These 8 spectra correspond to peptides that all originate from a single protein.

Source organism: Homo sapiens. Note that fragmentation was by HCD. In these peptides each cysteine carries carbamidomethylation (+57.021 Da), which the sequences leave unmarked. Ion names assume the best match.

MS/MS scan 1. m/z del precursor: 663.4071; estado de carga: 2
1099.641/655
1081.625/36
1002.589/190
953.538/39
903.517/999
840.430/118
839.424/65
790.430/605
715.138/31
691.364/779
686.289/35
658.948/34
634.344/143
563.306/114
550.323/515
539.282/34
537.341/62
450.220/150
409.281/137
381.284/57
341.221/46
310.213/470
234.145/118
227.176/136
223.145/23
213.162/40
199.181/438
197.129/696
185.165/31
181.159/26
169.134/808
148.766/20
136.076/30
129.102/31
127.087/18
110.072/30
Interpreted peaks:
234.145 y2
450.220 y4
563.306 y5
634.344 y6
691.364 y7
790.430 y8
903.517 y9
1002.589 y10
1099.641 y11
550.323 y11²⁺
227.176 b2
129.102 y1-H2O
1081.625 y11-H2O
199.181 a2
169.134 int PV-CO
185.165 int VL-CO
197.129 int PV
213.162 int VL
310.213 int IPV
341.221 int LVGA
409.281 int PVLV
537.341 int PVLVGA
Top candidate: IIPVLVGALSESK, probability 99%

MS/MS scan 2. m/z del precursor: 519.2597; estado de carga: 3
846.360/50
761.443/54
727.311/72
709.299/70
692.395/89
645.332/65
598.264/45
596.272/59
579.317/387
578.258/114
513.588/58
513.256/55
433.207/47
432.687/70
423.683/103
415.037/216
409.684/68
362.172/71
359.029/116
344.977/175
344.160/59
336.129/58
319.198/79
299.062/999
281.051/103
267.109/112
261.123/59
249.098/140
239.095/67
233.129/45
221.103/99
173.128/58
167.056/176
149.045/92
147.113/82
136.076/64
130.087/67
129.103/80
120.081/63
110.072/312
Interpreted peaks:
147.113 y1
319.198 y3
579.317 y5
692.395 y6
645.332 y11²⁺
267.109 b2
596.272 b5
727.311 b6
432.687 b7²⁺
129.103 y1-H2O
130.087 y1-NH3
249.098 b2-H2O
336.129 b3-H2O
578.258 b5-H2O
709.299 b6-H2O
846.360 b7-H2O
423.683 b7-H2O²⁺
513.256 p-H2O³⁺
513.588 p-NH3³⁺
233.129 int PY-CO
261.123 int PY
344.160 int PYT-H2O
362.172 int PYT
433.207 int PYTA
110.072 Imm-H
136.076 Imm-Y
Top candidate: EHSIEMHLPYTAK, probability 99%

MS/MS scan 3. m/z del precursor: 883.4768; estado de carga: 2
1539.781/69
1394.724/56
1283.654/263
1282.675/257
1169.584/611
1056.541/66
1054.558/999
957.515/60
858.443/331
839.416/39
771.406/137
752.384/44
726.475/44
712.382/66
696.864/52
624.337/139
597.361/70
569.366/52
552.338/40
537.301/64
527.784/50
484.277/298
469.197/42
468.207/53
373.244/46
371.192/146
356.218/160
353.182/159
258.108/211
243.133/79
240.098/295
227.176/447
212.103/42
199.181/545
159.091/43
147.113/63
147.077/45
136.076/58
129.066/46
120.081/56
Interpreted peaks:
147.113 y1
537.301 y4
624.337 y5
771.406 y6
858.443 y7
957.515 y8
1054.558 y9
527.784 y9²⁺
1169.584 y10
1282.675 y11
1539.781 y13
227.176 b2
356.218 b3
484.277 b4
597.361 b5
712.382 b6
696.864 y12-H2O²⁺
199.181 a2
569.366 a5
240.098 int EQ-H2O
243.133 int IE
258.108 int EQ
353.182 int IEQ-H2O
371.192 int IEQ
120.081 Imm-F
136.076 Imm-Y
Top candidate: IIEQLDPVSFSNYLK, probability 99%

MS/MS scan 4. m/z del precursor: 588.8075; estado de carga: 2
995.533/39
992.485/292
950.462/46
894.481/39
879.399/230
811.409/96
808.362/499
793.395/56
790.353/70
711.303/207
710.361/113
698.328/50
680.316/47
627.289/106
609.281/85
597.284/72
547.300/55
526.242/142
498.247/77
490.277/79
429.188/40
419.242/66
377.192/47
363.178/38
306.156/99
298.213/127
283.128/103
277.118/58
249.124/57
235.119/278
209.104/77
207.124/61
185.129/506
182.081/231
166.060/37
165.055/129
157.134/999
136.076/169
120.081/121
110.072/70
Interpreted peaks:
182.081 y1
283.128 y2
711.303 y6
808.362 y7
879.399 y8
992.485 y9
185.129 b2
298.213 b3
894.481 b9
995.533 b10
790.353 y7-H2O
157.134 a2
207.124 int PH-CO
209.104 int HA
235.119 int PH
306.156 int APH
363.178 int PHAG
377.192 int APHA
419.242 int IAPH
429.188 int HAGY
526.242 int PHAGY
627.289 int PHAGYT
110.072 Imm-H
136.076 Imm-Y
Top candidate: AIIAPHAGYTY, probability 99%

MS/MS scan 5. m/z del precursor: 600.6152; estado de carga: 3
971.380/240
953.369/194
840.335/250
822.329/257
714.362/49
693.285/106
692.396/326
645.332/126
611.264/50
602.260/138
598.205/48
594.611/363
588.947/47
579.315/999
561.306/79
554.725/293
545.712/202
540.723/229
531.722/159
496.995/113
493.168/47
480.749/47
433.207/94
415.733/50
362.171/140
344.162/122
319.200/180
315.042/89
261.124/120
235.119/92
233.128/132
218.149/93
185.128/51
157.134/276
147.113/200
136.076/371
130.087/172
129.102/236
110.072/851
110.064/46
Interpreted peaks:
147.113 y1
218.149 y2
319.200 y3
579.315 y5
692.396 y6
480.749 y8²⁺
645.332 y11²⁺
598.205 b5
840.335 b7
971.380 b8
554.725 b9²⁺
611.264 b10²⁺
129.102 y1-H2O
130.087 y1-NH3
561.306 y5-H2O
493.168 b4-H2O
693.285 b6-H2O
822.329 b7-H2O
953.369 b8-H2O
545.712 b9-H2O²⁺
602.260 b10-H2O²⁺
594.611 p-H2O³⁺
233.128 int PY-CO
261.124 int PY
344.162 int PYT-H2O
362.171 int PYT
433.207 int PYTA
110.072 Imm-H
136.076 Imm-Y
Top candidate: EDEHSIEMHLPYTAK, probability 99%

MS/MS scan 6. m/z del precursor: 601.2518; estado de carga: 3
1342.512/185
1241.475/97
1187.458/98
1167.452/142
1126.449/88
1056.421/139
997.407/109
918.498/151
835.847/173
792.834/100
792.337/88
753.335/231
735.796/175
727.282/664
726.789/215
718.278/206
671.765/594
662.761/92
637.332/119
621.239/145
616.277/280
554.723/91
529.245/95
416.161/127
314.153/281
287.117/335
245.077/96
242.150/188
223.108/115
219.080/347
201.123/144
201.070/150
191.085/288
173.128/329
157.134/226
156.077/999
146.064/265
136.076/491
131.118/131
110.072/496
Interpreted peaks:
156.077 y1
287.117 y2
416.161 y3
529.245 y4
616.277 y5
753.335 y6
997.407 y8
1126.449 y9
1241.475 y10
621.239 y10²⁺
1342.512 y11
671.765 y11²⁺
735.796 y12²⁺
792.337 y13²⁺
835.847 y14²⁺
219.080 b2
554.723 y9-H2O²⁺
662.761 y11-H2O²⁺
726.789 y12-H2O²⁺
727.282 y12-NH3²⁺
201.070 b2-H2O
314.153 b3-H2O
191.085 a2
173.128 int SL-CO
201.123 int SL
242.150 int LQ
245.077 int DE
110.072 Imm-H
792.834 y13²⁺ 13C
Top candidate: MSLQTDEDEHSIEMH, probability 99%

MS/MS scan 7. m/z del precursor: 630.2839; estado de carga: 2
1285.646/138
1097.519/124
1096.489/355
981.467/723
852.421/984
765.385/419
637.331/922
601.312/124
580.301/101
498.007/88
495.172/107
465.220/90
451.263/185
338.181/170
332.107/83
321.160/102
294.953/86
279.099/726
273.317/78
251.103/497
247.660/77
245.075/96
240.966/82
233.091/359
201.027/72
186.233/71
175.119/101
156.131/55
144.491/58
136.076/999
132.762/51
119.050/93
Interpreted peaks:
175.119 y1
338.181 y2
451.263 y3
580.301 y4
637.331 y5
765.385 y6
852.421 y7
981.467 y8
1096.489 y9
279.099 b2
495.172 b4
321.160 y2-NH3
251.103 a2
245.075 int DE
332.107 int DES
136.076 Imm-Y
Top candidate: YDESQGEIYR, probability 99%

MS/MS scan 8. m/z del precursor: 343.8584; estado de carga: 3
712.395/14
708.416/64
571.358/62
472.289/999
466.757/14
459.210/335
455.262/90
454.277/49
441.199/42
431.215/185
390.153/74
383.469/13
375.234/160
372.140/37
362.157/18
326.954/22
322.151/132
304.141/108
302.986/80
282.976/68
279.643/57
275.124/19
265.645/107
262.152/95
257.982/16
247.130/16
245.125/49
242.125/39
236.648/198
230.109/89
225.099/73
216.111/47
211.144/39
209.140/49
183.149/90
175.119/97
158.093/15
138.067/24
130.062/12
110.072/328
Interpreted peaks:
175.119 y1
262.152 y2
375.234 y3
472.289 y4
236.648 y4²⁺
571.358 y5
708.416 y6
466.757 y8²⁺
322.151 b3
459.210 b4
230.109 b4²⁺
279.643 b5²⁺
158.093 y1-NH3
245.125 y2-NH3
454.277 y4-H2O
455.262 y4-NH3
304.141 b3-H2O
441.199 b4-H2O
431.215 a4
183.149 int PL-CO
211.144 int PL
225.099 int SH
247.130 int HH-CO
275.124 int HH
362.157 int SHH
110.072 Imm-H
Top candidate: PSHHVPLSR, probability 99%

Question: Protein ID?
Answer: Protein MEMO1 (MEMO1, Q9Y316).

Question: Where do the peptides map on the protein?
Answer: AIIAPHAGYTY (44-54), PSHHVPLSR (79-87), MSLQTDEDEHSIEMH (122-136), EDEHSIEMHLPYTAK (128-142), EHSIEMHLPYTAK (130-142), IIPVLVGALSESK (153-165), YDESQGEIYR (202-211), IIEQLDPVSFSNYLK (223-237).

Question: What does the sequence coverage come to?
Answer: Covered: 79 of 297 residues = 27%.